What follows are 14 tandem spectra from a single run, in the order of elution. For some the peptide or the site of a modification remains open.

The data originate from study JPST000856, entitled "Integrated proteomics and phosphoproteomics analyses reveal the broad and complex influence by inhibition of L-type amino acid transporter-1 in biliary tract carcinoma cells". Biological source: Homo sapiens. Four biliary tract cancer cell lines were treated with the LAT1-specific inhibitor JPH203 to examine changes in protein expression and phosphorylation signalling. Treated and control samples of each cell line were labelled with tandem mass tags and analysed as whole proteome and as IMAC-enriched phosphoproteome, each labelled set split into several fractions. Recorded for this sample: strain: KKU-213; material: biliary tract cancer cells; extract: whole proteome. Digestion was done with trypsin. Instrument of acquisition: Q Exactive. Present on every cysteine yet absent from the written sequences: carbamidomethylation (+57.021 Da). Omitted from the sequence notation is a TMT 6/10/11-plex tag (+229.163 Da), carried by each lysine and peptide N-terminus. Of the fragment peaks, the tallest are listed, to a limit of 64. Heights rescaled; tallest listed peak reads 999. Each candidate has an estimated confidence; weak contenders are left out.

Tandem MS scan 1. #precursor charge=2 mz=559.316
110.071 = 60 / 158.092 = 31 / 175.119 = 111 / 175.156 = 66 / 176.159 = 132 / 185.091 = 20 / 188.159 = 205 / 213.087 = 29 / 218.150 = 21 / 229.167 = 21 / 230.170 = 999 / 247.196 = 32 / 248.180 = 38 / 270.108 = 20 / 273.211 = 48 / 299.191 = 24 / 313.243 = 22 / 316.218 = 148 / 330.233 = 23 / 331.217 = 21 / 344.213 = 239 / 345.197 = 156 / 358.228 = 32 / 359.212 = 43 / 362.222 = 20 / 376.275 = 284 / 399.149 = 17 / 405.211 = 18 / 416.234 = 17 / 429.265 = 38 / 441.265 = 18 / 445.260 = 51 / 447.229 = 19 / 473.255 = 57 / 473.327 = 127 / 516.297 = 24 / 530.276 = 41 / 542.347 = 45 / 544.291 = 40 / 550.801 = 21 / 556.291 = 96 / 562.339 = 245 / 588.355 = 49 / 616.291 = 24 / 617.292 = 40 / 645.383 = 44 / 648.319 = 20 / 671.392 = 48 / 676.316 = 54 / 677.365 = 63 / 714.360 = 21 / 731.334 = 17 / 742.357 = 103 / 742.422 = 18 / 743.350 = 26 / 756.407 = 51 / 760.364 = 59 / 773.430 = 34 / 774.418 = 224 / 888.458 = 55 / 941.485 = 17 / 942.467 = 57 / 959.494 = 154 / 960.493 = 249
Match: EGGGN(+0.98)PK
ID confidence: high, 99%
Share of listed intensity explained: 36%
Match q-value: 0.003
Taxon: Homo sapiens
Assignments: 230.170 -> intact tag, 376.275 -> y1, 473.327 -> y2, 742.357 -> b6, 473.255 -> b3, 445.260 -> a3, 588.355 -> y3, 359.212 -> b1, 530.276 -> b4, 331.217 -> a1, 714.360 -> a6, 550.801 -> prec-NH3++, 416.234 -> b2

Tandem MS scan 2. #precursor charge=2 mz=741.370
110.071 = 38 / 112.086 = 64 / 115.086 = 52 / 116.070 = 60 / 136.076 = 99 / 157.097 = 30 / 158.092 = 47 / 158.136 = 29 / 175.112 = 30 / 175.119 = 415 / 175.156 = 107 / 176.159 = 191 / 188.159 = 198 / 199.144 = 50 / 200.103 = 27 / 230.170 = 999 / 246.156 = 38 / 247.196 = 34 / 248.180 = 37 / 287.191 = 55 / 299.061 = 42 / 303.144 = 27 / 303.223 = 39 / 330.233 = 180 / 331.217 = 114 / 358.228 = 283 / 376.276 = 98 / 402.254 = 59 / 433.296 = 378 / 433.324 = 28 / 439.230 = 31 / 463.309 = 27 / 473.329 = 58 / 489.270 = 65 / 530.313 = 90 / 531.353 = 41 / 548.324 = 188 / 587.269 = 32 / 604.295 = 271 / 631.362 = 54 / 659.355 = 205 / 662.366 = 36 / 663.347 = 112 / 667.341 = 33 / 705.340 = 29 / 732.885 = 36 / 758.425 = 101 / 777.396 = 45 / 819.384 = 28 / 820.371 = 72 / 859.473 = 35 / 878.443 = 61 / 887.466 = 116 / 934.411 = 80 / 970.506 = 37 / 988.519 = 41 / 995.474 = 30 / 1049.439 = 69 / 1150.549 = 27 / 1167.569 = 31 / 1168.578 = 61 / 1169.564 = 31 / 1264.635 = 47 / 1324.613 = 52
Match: QMDTNN(+0.98)DGK
ID confidence: fairly high, 90%
Alternative assignments: QMDTN(+0.98)NDGK (very low, 10%)
The peaks do not settle the modification site.
Share of listed intensity explained: 49%
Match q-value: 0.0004
Assignments, assuming the first: 230.170 -> intact tag, 433.296 -> y2, 358.228 -> b1, 604.295 -> b3, 548.324 -> y3, 330.233 -> a1, 663.347 -> y4, 376.276 -> y1, 530.313 -> y3-H2O, 934.411 -> b6, 1049.439 -> b7, 489.270 -> b2, 878.443 -> y6, 777.396 -> y5, 587.269 -> b3-NH3, 705.340 -> b4, 819.384 -> b5

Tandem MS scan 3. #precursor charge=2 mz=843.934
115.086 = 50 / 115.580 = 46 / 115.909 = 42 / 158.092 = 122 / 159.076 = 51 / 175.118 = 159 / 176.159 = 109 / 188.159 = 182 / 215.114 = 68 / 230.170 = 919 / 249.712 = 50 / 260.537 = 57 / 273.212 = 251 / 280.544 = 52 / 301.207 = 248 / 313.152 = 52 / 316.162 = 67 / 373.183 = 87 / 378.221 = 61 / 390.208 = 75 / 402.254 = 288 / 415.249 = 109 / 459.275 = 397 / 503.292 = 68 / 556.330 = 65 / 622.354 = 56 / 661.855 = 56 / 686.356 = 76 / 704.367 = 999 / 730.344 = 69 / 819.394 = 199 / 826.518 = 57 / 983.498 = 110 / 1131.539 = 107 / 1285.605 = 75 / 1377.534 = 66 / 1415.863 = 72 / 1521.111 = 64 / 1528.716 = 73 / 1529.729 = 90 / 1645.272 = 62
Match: ATGPPSQN(+0.98)SNIGTGR
ID confidence: high, 99%
Share of listed intensity explained: 76%
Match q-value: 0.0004
Taxon: Homo sapiens
Assignments: 704.367 -> y7, 230.170 -> intact tag, 459.275 -> b3, 402.254 -> b2, 273.212 -> a1, 301.207 -> b1, 819.394 -> y8, 175.118 -> y1, 158.092 -> y1-NH3, 983.498 -> b8, 1131.539 -> y11, 373.183 -> y4-NH3, 686.356 -> y7-H2O, 390.208 -> y4, 1285.605 -> y13, 215.114 -> y2-NH3, 503.292 -> y5, 316.162 -> y3-NH3, 556.330 -> b4, 313.152 -> PSQ internal, 159.076 -> TG internal

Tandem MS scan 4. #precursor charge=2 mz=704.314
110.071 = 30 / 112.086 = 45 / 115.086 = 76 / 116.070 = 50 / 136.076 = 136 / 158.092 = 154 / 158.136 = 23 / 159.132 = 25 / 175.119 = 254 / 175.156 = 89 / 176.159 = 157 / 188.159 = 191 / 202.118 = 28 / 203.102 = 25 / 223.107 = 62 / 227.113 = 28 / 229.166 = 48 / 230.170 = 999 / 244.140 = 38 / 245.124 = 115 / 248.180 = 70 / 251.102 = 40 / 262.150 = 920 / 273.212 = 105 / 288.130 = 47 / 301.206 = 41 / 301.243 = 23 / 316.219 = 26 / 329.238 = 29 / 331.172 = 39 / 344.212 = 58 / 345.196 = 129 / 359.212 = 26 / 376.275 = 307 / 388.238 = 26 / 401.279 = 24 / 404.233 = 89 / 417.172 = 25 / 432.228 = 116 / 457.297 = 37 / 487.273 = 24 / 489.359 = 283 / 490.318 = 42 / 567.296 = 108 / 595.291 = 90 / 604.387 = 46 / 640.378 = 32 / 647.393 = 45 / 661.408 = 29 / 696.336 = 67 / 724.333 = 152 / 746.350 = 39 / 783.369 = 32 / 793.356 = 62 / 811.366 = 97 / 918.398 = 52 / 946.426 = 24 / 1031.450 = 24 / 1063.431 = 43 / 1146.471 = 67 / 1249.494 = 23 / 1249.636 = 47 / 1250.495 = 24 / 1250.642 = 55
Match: DSYESYGN(+0.98)SR
ID confidence: high, 99%
Share of listed intensity explained: 62%
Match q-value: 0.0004
Assignments: 230.170 -> intact tag, 262.150 -> y2, 175.119 -> y1, 158.092 -> y1-NH3, 724.333 -> b4, 136.076 -> imm. Y, 345.196 -> b1, 432.228 -> b2, 245.124 -> y2-NH3, 567.296 -> a3, 811.366 -> b5, 595.291 -> b3, 404.233 -> a2, 1146.471 -> b8, 696.336 -> a4, 793.356 -> b5-H2O, 223.107 -> SY-CO internal, 112.086 -> imm. R-NH3, 1063.431 -> y9, 251.102 -> SY internal, 244.140 -> y2-H2O, 783.369 -> a5, 417.172 -> y4-NH3, 1031.450 -> b7

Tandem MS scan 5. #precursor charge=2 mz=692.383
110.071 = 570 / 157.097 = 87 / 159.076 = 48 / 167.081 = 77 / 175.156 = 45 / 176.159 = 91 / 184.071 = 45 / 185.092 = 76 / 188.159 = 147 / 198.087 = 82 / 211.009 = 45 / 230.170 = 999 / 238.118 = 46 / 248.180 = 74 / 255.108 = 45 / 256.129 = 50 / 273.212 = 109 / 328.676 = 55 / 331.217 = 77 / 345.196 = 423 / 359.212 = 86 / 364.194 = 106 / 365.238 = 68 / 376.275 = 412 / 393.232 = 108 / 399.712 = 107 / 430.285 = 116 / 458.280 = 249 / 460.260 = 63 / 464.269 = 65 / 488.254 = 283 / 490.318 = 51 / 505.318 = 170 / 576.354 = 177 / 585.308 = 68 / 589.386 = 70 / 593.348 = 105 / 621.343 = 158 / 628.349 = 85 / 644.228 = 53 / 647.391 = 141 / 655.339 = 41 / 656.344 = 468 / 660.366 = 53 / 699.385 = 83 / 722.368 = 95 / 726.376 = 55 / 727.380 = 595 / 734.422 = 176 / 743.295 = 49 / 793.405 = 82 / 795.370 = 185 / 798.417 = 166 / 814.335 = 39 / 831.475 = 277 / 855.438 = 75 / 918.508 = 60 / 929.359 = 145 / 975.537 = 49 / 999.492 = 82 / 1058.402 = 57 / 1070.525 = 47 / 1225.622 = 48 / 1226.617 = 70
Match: YASEN(+0.98)VNK
ID confidence: low, 60%
Assignments: 230.170 -> intact tag, 376.275 -> y1, 795.370 -> b5, 393.232 -> b1, 589.386 -> y3, 365.238 -> a1, 464.269 -> b2, 490.318 -> y2

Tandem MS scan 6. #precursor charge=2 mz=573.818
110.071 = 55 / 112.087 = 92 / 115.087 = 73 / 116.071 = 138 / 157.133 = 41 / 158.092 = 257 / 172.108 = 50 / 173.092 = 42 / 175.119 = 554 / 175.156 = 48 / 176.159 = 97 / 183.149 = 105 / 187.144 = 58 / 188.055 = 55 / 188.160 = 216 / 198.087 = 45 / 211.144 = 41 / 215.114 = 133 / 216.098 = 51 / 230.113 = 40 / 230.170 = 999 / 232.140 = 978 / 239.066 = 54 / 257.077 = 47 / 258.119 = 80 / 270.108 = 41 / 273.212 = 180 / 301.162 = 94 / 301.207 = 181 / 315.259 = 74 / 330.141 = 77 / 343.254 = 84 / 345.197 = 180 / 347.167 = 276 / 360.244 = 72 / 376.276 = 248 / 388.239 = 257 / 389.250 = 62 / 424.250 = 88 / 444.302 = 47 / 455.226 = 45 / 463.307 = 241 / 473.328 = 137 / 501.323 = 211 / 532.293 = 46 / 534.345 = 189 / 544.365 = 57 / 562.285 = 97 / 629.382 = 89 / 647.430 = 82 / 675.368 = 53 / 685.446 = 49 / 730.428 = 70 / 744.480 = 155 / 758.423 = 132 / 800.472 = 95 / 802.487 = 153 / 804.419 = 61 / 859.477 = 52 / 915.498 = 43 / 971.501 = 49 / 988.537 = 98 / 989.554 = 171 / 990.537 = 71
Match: ASIAIDN(+0.98)GR
ID confidence: high, 99%
Share of listed intensity explained: 52%
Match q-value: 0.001
Taxon: Homo sapiens
Assignments: 230.170 -> intact tag, 232.140 -> y2, 175.119 -> y1, 347.167 -> y3, 388.239 -> b2, 158.092 -> y1-NH3, 501.323 -> b3, 301.207 -> b1, 273.212 -> a1, 473.328 -> a3, 215.114 -> y2-NH3, 800.472 -> b6, 112.087 -> imm. R-NH3, 330.141 -> y3-NH3, 360.244 -> a2, 685.446 -> b5, 915.498 -> b7

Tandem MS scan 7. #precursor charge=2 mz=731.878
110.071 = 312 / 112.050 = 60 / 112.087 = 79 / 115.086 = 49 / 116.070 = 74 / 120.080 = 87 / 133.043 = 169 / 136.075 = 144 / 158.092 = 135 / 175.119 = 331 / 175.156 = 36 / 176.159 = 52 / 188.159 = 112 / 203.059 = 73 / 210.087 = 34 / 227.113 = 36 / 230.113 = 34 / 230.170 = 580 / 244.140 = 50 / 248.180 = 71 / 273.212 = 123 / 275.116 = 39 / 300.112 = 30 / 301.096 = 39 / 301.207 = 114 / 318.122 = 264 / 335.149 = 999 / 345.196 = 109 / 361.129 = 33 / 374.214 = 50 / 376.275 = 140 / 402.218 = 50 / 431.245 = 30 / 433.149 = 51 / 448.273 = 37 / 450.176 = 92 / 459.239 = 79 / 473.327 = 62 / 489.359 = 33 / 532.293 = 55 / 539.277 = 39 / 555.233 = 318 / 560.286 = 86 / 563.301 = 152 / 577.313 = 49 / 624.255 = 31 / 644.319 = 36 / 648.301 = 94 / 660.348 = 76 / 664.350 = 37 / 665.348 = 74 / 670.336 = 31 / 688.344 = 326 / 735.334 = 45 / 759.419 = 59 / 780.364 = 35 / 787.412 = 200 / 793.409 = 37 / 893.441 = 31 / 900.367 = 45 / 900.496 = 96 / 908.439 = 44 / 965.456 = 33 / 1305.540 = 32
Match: N(+0.98)NTQVLIN(+0.98)CR
ID confidence: high, 98%
Share of listed intensity explained: 56%
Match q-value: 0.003
Taxon: Homo sapiens
Assignments: 335.149 -> y2, 230.170 -> intact tag, 175.119 -> y1, 688.344 -> b4, 318.122 -> y2-NH3, 787.412 -> b5, 133.043 -> imm. C(cam), 158.092 -> y1-NH3, 345.196 -> b1, 900.496 -> b6, 450.176 -> y3, 560.286 -> b3, 459.239 -> b2, 112.087 -> imm. R-NH3, 660.348 -> a4, 759.419 -> a5, 532.293 -> a3, 433.149 -> y3-NH3, 230.113 -> TQ internal, 670.336 -> b4-H2O, 431.245 -> a2

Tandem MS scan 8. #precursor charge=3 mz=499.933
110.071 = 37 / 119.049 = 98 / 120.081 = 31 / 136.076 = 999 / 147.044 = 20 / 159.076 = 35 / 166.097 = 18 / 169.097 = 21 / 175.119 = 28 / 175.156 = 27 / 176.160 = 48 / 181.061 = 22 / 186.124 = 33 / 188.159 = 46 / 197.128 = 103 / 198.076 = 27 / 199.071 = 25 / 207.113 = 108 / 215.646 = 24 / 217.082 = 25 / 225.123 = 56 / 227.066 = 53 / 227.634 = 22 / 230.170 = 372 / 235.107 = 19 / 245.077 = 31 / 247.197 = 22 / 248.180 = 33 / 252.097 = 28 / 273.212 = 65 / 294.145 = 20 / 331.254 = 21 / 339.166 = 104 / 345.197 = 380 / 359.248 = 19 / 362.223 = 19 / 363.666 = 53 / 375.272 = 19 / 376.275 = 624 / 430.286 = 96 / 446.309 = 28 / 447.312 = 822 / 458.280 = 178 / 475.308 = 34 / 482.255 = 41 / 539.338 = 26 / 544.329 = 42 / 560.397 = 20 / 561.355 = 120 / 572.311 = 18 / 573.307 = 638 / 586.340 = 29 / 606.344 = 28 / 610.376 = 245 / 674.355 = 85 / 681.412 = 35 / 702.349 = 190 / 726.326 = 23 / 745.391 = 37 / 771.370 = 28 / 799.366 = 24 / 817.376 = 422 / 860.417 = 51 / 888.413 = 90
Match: DIDEN(+0.98)AYAK
ID confidence: high, 99%
Share of listed intensity explained: 78%
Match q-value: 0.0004
Taxon: Homo sapiens
Assignments: 136.076 -> imm. Y, 447.312 -> y2, 573.307 -> b3, 376.275 -> y1, 817.376 -> b5, 345.197 -> b1, 230.170 -> intact tag, 610.376 -> y3, 702.349 -> b4, 458.280 -> b2, 207.113 -> AY-CO internal, 430.286 -> a2, 888.413 -> b6, 674.355 -> a4, 227.066 -> DE-H2O internal, 860.417 -> a6, 681.412 -> y4, 245.077 -> DE internal, 217.082 -> DE-CO internal, 215.646 -> y2-NH3++, 799.366 -> b5-H2O, 235.107 -> AY internal, 359.248 -> y1-NH3

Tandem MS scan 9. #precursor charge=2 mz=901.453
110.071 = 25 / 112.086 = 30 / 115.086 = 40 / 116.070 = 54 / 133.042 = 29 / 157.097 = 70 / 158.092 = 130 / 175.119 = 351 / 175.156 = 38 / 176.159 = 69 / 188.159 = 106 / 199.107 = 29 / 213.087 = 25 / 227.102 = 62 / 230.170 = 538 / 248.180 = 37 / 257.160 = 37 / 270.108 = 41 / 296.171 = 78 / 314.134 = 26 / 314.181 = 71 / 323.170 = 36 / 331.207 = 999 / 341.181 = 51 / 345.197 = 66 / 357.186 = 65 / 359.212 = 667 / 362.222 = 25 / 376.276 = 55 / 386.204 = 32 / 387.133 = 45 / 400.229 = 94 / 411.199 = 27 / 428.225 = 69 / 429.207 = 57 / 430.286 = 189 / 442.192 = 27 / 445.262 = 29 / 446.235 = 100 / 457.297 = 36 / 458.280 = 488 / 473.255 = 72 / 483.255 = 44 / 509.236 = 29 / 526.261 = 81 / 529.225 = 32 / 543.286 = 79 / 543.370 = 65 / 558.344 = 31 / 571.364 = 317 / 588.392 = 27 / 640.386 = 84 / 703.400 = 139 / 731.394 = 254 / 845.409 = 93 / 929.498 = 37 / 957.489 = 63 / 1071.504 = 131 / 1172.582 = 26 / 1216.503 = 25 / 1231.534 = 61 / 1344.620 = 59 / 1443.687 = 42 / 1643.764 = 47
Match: EVLCPESQSPN(+0.98)GVR
ID confidence: high, 99%
Share of listed intensity explained: 81%
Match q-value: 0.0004
Taxon: Homo sapiens
Assignments: 331.207 -> y3, 359.212 -> b1, 230.170 -> intact tag, 458.280 -> b2, 175.119 -> y1, 571.364 -> b3, 731.394 -> b4, 430.286 -> a2, 703.400 -> a4, 1071.504 -> y10, 158.092 -> y1-NH3, 446.235 -> y4, 845.409 -> y8, 526.261 -> y5-NH3, 543.286 -> y5, 314.181 -> y3-NH3, 157.097 -> GV internal, 428.225 -> y4-H2O, 543.370 -> a3, 957.489 -> b6, 227.102 -> PE internal, 1231.534 -> y11, 1344.620 -> y12, 429.207 -> y4-NH3, 387.133 -> CPE internal, 1443.687 -> y13, 270.108 -> PN(+0.98)G internal, 257.160 -> y2-NH3, 929.498 -> a6, 529.225 -> PESQS internal, 112.086 -> imm. R-NH3, 199.107 -> PE-CO internal, 133.042 -> imm. C(cam), 442.192 -> PESQ internal, 1172.582 -> b8, 314.134 -> PES internal, 213.087 -> PN(+0.98) internal

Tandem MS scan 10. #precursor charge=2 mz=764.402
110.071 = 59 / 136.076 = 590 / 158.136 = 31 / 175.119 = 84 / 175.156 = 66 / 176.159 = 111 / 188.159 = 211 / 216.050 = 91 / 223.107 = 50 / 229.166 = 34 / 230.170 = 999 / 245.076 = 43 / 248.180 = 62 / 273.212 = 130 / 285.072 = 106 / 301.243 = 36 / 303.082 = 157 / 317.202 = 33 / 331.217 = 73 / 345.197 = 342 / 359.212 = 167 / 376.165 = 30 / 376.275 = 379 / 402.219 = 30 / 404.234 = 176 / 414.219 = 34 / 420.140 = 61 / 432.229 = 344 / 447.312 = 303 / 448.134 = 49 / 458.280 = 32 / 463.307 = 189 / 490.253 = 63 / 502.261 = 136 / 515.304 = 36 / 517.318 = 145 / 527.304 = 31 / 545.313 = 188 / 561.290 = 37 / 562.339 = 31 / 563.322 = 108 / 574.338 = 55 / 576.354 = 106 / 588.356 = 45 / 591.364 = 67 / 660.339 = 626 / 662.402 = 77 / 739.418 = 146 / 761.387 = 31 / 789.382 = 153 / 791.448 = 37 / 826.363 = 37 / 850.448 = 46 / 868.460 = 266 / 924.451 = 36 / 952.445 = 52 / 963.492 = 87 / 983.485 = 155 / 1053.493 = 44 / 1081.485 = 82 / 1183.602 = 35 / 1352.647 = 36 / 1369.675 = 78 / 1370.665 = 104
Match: DSLN(+0.98)EYEAK
ID confidence: high, 99%
Share of listed intensity explained: 65%
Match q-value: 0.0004
Taxon: Homo sapiens
Assignments: 230.170 -> intact tag, 660.339 -> b4, 136.076 -> imm. Y, 376.275 -> y1, 432.229 -> b2, 345.197 -> b1, 447.312 -> y2, 868.460 -> y5, 545.313 -> b3, 404.234 -> a2, 983.485 -> y6, 789.382 -> b5, 739.418 -> y4, 517.318 -> a3, 576.354 -> y3, 1081.485 -> b7, 952.445 -> b6, 850.448 -> y5-H2O, 1053.493 -> a7, 245.076 -> N(+0.98)E internal, 924.451 -> a6, 1183.602 -> y8, 414.219 -> b2-H2O, 317.202 -> a1, 761.387 -> a5, 527.304 -> b3-H2O

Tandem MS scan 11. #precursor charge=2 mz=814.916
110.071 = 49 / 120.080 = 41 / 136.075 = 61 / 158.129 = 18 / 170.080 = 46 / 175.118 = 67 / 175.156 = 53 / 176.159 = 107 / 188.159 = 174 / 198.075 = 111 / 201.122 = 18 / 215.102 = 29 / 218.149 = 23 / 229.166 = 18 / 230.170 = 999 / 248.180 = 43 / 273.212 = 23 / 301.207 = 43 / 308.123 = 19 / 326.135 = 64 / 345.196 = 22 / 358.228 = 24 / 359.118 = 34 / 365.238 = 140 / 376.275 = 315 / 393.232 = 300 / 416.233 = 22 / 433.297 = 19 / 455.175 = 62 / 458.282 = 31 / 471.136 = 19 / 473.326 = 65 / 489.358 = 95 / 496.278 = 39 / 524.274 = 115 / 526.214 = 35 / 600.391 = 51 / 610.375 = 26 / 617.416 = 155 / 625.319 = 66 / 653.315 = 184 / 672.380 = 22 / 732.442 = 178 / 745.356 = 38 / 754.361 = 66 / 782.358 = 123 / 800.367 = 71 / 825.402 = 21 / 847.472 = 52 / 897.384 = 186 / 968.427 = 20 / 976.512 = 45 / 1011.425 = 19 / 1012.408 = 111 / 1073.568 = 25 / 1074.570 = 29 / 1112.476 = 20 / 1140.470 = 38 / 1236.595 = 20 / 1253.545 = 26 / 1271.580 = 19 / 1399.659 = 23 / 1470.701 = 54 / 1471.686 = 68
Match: YMEEN(+0.98)DQLK
ID confidence: high, 99%
Share of listed intensity explained: 67%
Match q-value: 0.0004
Taxon: Homo sapiens
Assignments: 230.170 -> intact tag, 376.275 -> y1, 393.232 -> b1, 897.384 -> b5, 653.315 -> b3, 732.442 -> y4, 617.416 -> y3, 365.238 -> a1, 782.358 -> b4, 524.274 -> b2, 1012.408 -> b6, 489.358 -> y2, 625.319 -> a3, 754.361 -> a4, 136.075 -> imm. Y, 847.472 -> y5, 600.391 -> y3-NH3, 976.512 -> y6, 496.278 -> a2, 1140.470 -> b7, 359.118 -> N(+0.98)DQ internal, 1253.545 -> b8, 1112.476 -> a7, 1236.595 -> y8

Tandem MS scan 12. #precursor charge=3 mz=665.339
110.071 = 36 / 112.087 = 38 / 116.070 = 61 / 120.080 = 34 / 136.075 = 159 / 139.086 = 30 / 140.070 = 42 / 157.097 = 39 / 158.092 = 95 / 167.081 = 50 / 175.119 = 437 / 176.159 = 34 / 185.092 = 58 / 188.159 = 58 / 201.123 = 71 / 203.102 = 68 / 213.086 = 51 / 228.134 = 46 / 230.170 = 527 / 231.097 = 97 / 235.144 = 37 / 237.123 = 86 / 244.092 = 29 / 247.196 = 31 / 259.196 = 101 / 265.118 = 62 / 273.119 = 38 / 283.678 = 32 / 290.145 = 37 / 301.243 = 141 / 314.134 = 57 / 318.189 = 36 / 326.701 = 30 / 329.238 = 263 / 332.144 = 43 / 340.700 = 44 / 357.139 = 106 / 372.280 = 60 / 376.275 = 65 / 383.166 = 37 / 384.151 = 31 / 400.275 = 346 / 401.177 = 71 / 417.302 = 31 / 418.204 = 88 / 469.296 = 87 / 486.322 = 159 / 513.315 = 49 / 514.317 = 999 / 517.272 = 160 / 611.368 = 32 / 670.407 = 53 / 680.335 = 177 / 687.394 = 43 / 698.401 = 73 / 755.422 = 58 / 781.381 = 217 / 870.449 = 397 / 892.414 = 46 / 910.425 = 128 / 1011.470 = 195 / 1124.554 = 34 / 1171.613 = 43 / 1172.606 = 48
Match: VANPSGN(+0.98)LTETYVQDR
ID confidence: high, 99%
Share of listed intensity explained: 84%
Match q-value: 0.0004
Taxon: Homo sapiens
Assignments: 514.317 -> b3, 230.170 -> intact tag, 175.119 -> y1, 870.449 -> b7, 400.275 -> b2, 329.238 -> b1, 781.381 -> y6, 1011.470 -> y8, 680.335 -> y5, 517.272 -> y4, 486.322 -> a3, 136.075 -> imm. Y, 301.243 -> a1, 910.425 -> y7, 357.139 -> PSGN(+0.98) internal, 231.097 -> TE internal, 158.092 -> y1-NH3, 418.204 -> y3, 237.123 -> TY-CO internal, 698.401 -> b5, 401.177 -> y3-NH3, 203.102 -> TE-CO internal, 265.118 -> TY internal, 372.280 -> a2, 185.092 -> PS internal, 755.422 -> b6, 314.134 -> TET-H2O internal, 670.407 -> a5, 213.086 -> TE-H2O internal, 167.081 -> PS-H2O internal, 228.134 -> VQ internal, 892.414 -> y7-H2O, 332.144 -> TET internal, 157.097 -> PS-CO internal, 112.087 -> imm. R-NH3, 273.119 -> y2-NH3, 290.145 -> y2, 1124.554 -> y9, 611.368 -> b4, 244.092 -> QD internal

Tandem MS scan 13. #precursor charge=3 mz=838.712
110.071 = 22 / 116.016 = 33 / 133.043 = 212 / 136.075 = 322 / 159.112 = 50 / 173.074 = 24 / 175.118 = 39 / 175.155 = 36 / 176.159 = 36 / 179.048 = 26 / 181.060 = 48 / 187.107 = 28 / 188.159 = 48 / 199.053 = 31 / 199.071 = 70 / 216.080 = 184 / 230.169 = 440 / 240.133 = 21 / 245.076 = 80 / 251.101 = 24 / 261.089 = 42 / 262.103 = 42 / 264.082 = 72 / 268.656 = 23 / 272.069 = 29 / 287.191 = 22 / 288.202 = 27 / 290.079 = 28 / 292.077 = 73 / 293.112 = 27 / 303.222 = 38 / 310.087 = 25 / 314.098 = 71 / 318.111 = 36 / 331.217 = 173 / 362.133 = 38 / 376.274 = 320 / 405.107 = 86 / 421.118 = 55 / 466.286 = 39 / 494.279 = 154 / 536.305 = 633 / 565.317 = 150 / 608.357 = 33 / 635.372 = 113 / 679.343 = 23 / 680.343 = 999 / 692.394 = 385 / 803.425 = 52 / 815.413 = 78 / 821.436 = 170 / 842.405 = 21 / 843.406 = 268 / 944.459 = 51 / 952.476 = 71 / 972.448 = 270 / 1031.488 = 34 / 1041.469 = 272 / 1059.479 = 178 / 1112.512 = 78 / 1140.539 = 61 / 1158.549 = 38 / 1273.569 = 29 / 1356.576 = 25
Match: TYADYESVN(+0.98)ECMEGVCK
ID confidence: high, 98%
Share of listed intensity explained: 87%
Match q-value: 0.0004
Taxon: Homo sapiens
Assignments: 680.343 -> b4, 536.305 -> y2, 230.169 -> intact tag, 692.394 -> y4, 136.075 -> imm. Y, 376.274 -> y1, 1041.469 -> b7-H2O, 972.448 -> b6, 843.406 -> b5, 133.043 -> imm. C(cam), 1059.479 -> b7, 331.217 -> b1, 821.436 -> y5, 494.279 -> b2, 565.317 -> b3, 635.372 -> y3, 405.107 -> N(+0.98)EC internal, 245.076 -> N(+0.98)E internal, 815.413 -> a5, 1112.512 -> y7, 292.077 -> CM internal, 264.082 -> CM-CO internal, 952.476 -> y6, 1140.539 -> b8-H2O, 421.118 -> ECM internal, 803.425 -> y5-H2O, 944.459 -> a6, 159.112 -> SV-CO internal, 261.089 -> ME internal, 466.286 -> a2, 1158.549 -> b8, 303.222 -> a1, 318.111 -> MEG internal, 1031.488 -> a7, 1273.569 -> b9, 272.069 -> EC-H2O internal, 290.079 -> EC internal, 187.107 -> SV internal, 293.112 -> YE internal, 1356.576 -> y9, 268.656 -> y2++

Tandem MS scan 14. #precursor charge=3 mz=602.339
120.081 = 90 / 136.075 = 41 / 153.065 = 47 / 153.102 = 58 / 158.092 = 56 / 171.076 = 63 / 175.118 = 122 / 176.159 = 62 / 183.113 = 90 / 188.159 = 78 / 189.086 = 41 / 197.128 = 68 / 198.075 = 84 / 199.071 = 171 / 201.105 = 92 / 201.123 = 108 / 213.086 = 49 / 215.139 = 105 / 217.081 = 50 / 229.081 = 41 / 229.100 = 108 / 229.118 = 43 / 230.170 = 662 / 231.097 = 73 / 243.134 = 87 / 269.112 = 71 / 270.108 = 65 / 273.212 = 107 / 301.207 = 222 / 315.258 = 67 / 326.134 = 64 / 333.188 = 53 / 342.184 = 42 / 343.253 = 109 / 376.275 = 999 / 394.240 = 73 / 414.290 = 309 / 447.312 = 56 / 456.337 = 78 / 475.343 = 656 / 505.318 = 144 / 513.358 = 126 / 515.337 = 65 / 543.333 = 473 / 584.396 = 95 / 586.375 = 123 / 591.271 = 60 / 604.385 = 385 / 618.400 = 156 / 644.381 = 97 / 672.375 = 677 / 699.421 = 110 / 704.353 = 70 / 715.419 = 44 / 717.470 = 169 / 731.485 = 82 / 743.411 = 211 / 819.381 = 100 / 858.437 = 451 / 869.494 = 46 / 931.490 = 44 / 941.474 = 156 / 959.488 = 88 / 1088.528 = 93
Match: ALEEAN(+0.98)TELEVK
ID confidence: high, 99%
Share of listed intensity explained: 71%
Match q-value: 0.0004
Taxon: Homo sapiens
Assignments: 376.275 -> y1, 672.375 -> b4, 230.170 -> intact tag, 475.343 -> y2, 543.333 -> b3, 858.437 -> b6, 604.385 -> y3, 414.290 -> b2, 301.207 -> b1, 743.411 -> b5, 199.071 -> N(+0.98)T-H2O internal, 717.470 -> y4, 941.474 -> b7-H2O, 586.375 -> y3-H2O, 201.123 -> EV-CO internal, 273.212 -> a1, 215.139 -> LE-CO internal, 644.381 -> a4, 1088.528 -> b8, 959.488 -> b7, 243.134 -> LE internal, 231.097 -> TE internal, 515.337 -> a3, 217.081 -> N(+0.98)T internal, 213.086 -> TE-H2O internal, 931.490 -> a7, 715.419 -> a5, 229.118 -> EV internal, 189.086 -> N(+0.98)T-CO internal